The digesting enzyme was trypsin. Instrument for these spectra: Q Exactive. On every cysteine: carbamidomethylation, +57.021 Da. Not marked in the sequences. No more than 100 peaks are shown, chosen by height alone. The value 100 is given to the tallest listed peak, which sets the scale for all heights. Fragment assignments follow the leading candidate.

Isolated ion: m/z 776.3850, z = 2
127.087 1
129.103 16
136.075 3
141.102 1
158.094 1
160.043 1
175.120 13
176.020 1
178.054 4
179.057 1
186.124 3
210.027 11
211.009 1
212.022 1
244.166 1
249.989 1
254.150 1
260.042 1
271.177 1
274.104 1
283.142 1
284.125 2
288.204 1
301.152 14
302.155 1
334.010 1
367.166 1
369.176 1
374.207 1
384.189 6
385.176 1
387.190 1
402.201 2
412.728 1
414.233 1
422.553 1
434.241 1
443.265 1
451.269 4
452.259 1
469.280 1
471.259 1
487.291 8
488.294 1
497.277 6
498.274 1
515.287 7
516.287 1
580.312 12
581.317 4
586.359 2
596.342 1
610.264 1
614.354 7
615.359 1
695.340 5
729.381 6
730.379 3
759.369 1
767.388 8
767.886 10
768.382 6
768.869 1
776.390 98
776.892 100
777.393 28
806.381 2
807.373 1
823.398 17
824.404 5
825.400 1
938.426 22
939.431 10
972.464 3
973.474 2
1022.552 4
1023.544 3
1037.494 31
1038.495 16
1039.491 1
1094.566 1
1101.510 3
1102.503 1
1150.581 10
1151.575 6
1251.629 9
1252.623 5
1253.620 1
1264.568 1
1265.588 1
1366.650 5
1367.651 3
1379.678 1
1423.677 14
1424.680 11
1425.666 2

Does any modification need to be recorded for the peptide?
None to report.

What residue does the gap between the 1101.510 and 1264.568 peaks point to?
The spacing comes out at 163.058. That corresponds to tyrosine (Y), residue mass 163.063.

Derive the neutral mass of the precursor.
From (m/z − 1.00728) × 2 we get 1550.755 Da.

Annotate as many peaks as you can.
y1+ 175.120
y2+ 288.204
y3+ 451.269
y4+ 580.312
y5+ 695.340
y6+ 823.398
y7+ 938.426
y8+ 1037.494
y9+ 1150.581
y10+ 1251.629
y11+ 1366.650
y12+ 1423.677
b2+ 186.124
b3+ 301.152
b4+ 402.201
b5+ 515.287
b6+ 614.354
b7+ 729.381
b9+ 972.464
b10+ 1101.510
b11+ 1264.568
y1-NH3+ 158.094
y2-NH3+ 271.177
y3-NH3+ 434.241
b3-H2O+ 283.142
b3-NH3+ 284.125
b4-H2O+ 384.189
b4-NH3+ 385.176
b5-H2O+ 497.277
b6-H2O+ 596.342
a4+ 374.207
a5+ 487.291
a6+ 586.359
prec-H2O++ 767.388
prec++ 776.390
internal GDT 274.104
internal GDTI 387.190
imm(Y) 136.075
b3+ isotope 302.155
a5+ isotope 488.294
b5+ isotope 516.287
y4+ isotope 581.317
b6+ isotope 615.359
b7+ isotope 730.379
prec-H2O++ isotope 767.886
prec-H2O++ 2nd isotope 768.382
prec++ isotope 776.892
prec++ 2nd isotope 777.393
y6+ isotope 824.404
y6+ 2nd isotope 825.400
y7+ isotope 939.431
b9+ isotope 973.474
y8+ isotope 1038.495
y8+ 2nd isotope 1039.491
y9+ isotope 1151.575
y10+ isotope 1252.623
y10+ 2nd isotope 1253.620
y11+ isotope 1367.651
y12+ isotope 1424.680

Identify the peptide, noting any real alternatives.
  KGDTIVDQDEYIR (prob. 99%)

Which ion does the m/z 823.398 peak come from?
m/z 823.398, ion y6+, the last 6 residues (QDEYIR), charge 1+.